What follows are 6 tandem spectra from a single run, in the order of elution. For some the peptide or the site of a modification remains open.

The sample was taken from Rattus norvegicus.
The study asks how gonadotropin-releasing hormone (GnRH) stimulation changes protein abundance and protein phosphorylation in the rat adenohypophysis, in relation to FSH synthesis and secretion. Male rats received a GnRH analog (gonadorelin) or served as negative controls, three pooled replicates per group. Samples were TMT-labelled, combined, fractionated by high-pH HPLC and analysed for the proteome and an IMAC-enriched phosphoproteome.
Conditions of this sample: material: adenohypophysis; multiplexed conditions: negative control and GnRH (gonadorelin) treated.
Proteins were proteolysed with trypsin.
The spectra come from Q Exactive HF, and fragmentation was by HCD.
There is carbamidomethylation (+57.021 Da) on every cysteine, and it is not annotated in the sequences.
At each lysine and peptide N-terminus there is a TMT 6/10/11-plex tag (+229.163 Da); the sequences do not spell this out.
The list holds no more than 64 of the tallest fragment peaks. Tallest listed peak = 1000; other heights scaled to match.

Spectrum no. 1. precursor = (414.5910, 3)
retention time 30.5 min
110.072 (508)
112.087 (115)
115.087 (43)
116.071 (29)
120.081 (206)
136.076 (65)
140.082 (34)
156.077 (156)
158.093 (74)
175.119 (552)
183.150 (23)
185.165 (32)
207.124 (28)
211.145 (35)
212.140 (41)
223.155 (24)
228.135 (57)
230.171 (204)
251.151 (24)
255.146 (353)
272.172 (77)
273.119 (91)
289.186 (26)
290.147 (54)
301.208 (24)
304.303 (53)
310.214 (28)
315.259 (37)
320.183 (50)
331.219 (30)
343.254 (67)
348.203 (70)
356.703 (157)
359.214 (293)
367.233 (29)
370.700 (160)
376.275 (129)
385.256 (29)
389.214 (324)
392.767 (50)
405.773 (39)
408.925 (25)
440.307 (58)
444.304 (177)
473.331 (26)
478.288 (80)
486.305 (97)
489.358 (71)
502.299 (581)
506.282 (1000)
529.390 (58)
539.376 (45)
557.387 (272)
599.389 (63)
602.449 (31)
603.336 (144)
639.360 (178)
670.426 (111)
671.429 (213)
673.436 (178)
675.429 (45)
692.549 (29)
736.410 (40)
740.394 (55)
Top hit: no confident match
Observed mass: 1240.751 Da
Several fragments fit a peptide of similar m/z: EFPHLVDR, 3+, precursor 414.57. Ions: 175.119 = y_1, 290.147 = y_2, 389.214 = y_3, 502.299 = y_4, 506.282 = b_2, 603.336 = b_3, 639.360 = y_5, 736.410 = y_6, 740.394 = b_4

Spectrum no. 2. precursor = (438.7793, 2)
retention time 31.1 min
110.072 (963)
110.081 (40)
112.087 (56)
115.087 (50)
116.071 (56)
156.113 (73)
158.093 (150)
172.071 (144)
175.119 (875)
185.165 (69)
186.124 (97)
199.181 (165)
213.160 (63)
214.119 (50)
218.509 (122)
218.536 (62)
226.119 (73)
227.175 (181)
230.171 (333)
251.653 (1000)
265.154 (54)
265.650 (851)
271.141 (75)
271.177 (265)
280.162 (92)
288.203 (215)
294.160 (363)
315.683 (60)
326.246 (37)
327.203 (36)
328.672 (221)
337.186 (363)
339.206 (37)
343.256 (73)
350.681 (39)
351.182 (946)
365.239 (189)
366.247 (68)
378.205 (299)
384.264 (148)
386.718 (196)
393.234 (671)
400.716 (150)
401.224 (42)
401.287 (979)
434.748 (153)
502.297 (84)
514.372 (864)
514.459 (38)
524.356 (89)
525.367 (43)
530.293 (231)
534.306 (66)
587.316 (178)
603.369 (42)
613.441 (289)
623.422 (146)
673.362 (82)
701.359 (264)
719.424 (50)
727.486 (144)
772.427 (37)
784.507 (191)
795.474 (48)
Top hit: unknown
Observed mass: 875.544 Da
Several fragments fit a peptide of similar m/z: YHGNVILLR, 3+, precursor 438.60. Ions: 175.119 = y_1, 288.203 = y_2, 401.287 = y_3, 514.372 = y_4, 530.293 = b_2, 587.316 = b_3, 613.441 = y_5, 701.359 = b_4, 727.486 = y_6, 784.507 = y_7

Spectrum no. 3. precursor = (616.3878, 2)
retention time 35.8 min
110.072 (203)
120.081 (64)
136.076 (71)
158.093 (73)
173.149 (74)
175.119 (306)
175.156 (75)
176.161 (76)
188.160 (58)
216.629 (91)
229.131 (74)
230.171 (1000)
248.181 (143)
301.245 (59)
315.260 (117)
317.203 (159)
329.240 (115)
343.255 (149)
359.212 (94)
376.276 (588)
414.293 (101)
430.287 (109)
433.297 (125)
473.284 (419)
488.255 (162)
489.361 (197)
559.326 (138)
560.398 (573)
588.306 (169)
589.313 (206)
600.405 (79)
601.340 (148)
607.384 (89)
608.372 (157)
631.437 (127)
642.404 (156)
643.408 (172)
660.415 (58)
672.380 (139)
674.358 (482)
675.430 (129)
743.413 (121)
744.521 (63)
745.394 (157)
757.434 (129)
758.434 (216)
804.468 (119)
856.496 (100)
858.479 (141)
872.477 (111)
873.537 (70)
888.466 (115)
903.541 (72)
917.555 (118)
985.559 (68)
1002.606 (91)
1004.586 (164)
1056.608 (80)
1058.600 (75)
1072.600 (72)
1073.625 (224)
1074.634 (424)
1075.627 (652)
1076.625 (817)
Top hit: ELEAALK
ID confidence: outside chance
Alternative assignments: VLLEDGK - outside chance
More than one sequence is compatible with the scan.
Observed mass: 1230.761 Da
Ions assigned for the first candidate: 230.171 = whole tag, 359.212 = b_1, 376.276 = y_1, 489.361 = y_2, 560.398 = y_3, 601.340 = b_3, 607.384 = precursor-H2O^2, 631.437 = y_4, 672.380 = b_4, 743.413 = b_5, 856.496 = b_6

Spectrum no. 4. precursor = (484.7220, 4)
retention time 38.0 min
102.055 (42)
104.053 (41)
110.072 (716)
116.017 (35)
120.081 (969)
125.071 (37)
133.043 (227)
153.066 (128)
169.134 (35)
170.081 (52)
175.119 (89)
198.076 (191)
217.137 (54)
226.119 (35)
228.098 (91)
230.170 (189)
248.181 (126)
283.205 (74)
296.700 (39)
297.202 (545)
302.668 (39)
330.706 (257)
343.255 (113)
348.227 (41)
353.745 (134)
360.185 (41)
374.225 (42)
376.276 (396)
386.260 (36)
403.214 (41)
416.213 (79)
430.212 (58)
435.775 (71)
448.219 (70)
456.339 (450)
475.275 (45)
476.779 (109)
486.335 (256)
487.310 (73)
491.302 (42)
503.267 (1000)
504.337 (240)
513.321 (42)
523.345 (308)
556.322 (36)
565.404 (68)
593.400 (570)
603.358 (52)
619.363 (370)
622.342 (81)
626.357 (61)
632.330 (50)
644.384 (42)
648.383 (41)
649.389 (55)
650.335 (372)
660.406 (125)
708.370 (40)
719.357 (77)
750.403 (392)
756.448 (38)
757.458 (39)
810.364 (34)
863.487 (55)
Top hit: no reliable match
Observed mass: 1934.859 Da

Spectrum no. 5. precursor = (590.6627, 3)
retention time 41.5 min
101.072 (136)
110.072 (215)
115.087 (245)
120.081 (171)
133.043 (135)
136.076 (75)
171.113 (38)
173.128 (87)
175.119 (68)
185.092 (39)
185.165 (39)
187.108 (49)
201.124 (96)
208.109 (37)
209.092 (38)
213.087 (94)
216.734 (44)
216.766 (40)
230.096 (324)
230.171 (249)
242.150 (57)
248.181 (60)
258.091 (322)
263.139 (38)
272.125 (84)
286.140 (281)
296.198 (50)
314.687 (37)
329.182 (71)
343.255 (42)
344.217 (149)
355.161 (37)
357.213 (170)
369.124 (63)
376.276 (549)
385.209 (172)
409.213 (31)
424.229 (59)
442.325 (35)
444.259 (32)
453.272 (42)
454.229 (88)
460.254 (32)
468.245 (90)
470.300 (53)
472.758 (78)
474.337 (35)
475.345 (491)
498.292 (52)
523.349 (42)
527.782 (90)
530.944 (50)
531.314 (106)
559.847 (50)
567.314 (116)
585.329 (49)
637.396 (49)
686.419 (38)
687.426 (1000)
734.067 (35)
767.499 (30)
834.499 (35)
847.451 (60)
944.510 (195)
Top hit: no reliable match
Observed mass: 1768.966 Da

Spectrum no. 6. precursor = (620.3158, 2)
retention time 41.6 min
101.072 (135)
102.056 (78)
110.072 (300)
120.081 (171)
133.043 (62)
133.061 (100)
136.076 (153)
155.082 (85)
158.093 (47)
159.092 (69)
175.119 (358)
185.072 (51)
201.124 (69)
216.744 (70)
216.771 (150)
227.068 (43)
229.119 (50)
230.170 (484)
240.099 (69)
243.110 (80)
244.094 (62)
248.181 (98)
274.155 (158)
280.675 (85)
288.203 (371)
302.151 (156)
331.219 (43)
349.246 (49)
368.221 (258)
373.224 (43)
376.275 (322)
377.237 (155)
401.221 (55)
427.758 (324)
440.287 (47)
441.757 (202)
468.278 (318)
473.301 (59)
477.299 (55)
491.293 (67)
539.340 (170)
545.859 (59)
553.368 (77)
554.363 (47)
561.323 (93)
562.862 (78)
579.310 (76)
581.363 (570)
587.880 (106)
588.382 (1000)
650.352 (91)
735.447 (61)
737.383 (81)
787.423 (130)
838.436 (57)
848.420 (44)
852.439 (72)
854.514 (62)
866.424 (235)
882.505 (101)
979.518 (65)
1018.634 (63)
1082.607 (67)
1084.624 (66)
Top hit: no confident match
Observed mass: 1238.617 Da